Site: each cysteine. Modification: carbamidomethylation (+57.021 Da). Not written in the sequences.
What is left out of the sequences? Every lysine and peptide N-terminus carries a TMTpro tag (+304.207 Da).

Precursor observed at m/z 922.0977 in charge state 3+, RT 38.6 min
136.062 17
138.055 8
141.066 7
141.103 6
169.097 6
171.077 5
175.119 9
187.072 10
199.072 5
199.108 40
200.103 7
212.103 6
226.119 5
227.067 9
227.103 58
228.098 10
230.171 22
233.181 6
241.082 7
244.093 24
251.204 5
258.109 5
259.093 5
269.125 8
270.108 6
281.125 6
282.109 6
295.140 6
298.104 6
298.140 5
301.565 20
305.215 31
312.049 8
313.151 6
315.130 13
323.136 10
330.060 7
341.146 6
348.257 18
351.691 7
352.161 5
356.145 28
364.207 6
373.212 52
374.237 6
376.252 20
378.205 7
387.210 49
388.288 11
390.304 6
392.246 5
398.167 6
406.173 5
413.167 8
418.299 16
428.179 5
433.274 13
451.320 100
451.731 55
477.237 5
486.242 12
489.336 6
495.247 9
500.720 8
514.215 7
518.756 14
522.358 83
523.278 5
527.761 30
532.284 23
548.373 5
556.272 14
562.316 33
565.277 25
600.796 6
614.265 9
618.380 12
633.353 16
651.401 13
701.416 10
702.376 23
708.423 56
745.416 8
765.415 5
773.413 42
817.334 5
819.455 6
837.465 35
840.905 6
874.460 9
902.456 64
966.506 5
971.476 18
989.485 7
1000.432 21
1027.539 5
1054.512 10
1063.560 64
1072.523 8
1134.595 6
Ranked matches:
  AGEAS[Phospho]AESTGAADGAAPEEGEAK (prob. 99%)
Mods: phosphorylation on S5 | Formula: C98[13C]14H181N26[15N]4O48P | Theoretical neutral mass: 2763.2733 Da | Error: -0.7 ppm | Intensity explained: 57% | Bonds covered: 13 of 22 | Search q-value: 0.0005 | From protein: Brain acid soluble protein 1 (Basp1, Q91XV3) | Position in protein: 124-146 | Species: Mus musculus | Order not shown by the fragments: S5-E7, S8-A15
Peak labels: 141.103 -> int. AP-CO, 169.097 -> int. AP, 187.072 -> int. GE, 199.108 -> int. PE-CO, 200.103 -> int. GAA, 227.103 -> int. PE, 241.082 -> int. EE-H2O, 244.093 -> int. ADG, 258.109 -> int. GEA, 259.093 -> int. EE, 298.140 -> int. APE, 305.215 -> whole tag, 315.130 -> int. GAAD, 348.257 -> a1+, 356.145 -> int. PEE, 376.252 -> b1+, 413.167 -> int. PEEG, 433.274 -> b2+, 451.320 -> y1+, 522.358 -> y2+, 523.278 -> y7-H2O++, 532.284 -> y7++, 562.316 -> b3+, 633.353 -> b4+, 651.401 -> y3+, 702.376 -> b5-H3PO4+, 708.423 -> y4+, 773.413 -> b6-H3PO4+, 819.455 -> y5-H2O+, 837.465 -> y5+, 902.456 -> b7-H3PO4+, 966.506 -> y6+, 989.485 -> b8-H3PO4+, 1000.432 -> b7+, 1063.560 -> y7+, 1134.595 -> y8+

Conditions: Source species: Mus musculus. Recorded for this sample: material: brain. The digesting enzyme was trypsin. Instrument used: Q Exactive HF. Fragmentation used: HCD.